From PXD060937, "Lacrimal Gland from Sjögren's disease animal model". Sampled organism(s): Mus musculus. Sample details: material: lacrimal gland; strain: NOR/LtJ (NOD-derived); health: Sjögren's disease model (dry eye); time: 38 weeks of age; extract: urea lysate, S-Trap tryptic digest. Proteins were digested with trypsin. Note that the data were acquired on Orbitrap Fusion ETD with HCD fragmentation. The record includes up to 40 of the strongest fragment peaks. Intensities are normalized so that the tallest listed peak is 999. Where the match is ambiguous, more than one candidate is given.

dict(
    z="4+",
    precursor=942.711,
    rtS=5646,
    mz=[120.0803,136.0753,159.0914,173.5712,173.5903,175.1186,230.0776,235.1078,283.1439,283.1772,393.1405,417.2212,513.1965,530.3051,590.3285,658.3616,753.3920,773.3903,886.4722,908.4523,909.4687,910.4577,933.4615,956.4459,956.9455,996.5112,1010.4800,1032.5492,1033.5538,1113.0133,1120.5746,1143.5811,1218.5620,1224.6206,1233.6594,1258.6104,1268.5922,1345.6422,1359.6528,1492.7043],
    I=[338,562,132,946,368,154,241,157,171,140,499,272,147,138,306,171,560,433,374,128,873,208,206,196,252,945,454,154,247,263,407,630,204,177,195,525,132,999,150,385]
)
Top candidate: EIWHYQYLSWPDHGVPSEPGGVLSFLDQINQR (prob. 90%)
Modified residues: none; Elemental formula: C174H247N45O50; Cleavages seen: 13 of 31; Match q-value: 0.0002; Protein match: Tyrosine-protein phosphatase non-receptor type 6 (Ptpn6, P29351); Species: Mus musculus; Neutral mass: 3766.815 Da; Residues the ladder does not order: I2-V15, P16-E18, P19-G21, N30-Q31
Fragment assignments: {"Imm-Y": 136.0753, "y6": 773.3903, "y9": 1120.5746, "y7": 886.4722, "Imm-F": 120.0803, "y3": 417.2212, "b18 2+": 1113.0133, "b15 2+ isotope": 956.9455, "y8": 1033.5538, "y31 4+": 910.4577, "b21 2+": 1218.5620, "b15 2+": 956.4459, "y10": 1233.6594, "y5": 658.3616, "y1": 175.1186, "y4": 530.3051, "Imm-W": 159.0914}